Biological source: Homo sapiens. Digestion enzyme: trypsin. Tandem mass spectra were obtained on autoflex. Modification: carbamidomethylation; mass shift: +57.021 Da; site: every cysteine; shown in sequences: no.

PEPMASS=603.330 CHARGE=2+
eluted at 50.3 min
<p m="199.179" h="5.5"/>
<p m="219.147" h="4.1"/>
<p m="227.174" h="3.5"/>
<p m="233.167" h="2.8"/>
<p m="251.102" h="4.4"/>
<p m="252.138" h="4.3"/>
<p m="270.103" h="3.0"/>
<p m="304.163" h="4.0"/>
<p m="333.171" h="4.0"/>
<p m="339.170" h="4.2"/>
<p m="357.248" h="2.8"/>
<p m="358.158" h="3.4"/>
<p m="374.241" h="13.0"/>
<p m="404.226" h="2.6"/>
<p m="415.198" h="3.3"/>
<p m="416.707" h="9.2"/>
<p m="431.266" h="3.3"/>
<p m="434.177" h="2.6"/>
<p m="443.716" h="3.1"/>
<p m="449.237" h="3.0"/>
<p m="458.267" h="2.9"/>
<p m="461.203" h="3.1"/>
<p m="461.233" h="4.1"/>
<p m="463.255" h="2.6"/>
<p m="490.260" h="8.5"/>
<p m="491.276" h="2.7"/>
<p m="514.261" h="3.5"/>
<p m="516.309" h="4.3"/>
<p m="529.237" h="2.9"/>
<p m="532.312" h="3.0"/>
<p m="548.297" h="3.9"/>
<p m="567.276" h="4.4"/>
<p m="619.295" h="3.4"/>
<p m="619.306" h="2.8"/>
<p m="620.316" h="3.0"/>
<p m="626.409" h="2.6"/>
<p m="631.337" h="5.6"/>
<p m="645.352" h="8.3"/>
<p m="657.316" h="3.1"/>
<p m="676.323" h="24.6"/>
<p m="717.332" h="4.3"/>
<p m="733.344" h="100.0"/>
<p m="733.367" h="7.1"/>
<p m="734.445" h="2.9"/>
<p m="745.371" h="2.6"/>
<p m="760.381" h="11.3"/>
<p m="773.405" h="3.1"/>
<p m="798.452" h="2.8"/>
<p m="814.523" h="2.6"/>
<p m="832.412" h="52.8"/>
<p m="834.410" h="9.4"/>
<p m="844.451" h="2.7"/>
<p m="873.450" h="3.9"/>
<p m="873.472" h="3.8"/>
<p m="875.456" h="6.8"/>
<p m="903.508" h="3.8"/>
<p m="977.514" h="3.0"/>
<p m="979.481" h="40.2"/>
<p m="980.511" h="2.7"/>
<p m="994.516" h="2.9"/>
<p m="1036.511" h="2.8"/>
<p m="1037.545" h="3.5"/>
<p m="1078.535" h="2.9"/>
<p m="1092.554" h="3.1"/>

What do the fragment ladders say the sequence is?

Precursor (2+) at m/z 603.330: neutral mass 1204.645 Da.

Series: y; read from: C-terminus; start: water plus a proton (19.018):
y2 304.163: +285.145 = a gap consistent with E + R, or V + W
y? 490.260: +186.097 = a gap consistent with W, or S + V
y? 619.306: +129.046 = E
y? 676.323: +57.017 = G
y? 733.344: +57.021 = G
y? 832.412: +99.068 = V
y? 979.481: +147.069 = F
y? 1092.554: +113.073 = L/I
Going from the last y ion to the whole peptide (MH+): 113.10 = L/I

In the b series, reading runs from the N-terminus and begins at a proton (1.007):
b2 227.174: +226.167 = a gap consistent with L/I + L/I
b3 374.241: +147.067 = F

That gives LLFVGGE[186.097][285.145]; these steps do not settle the rest. Each L may be isoleucine.

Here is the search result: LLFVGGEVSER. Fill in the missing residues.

VS weighs 186.100, for the gap of 186.097.
ER weighs 285.144, for the gap of 285.145.
The peptide's calculated mass is 1204.645 Da.

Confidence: 0.99
Labelled peaks: 733.344 -> y7; 832.412 -> y8; 979.481 -> y9; 676.323 -> y6; 374.241 -> b3; 416.707 -> y8(2+); 490.260 -> y4; 199.179 -> a2; 304.163 -> y2; 227.174 -> b2; 1092.554 -> y10; 619.306 -> y5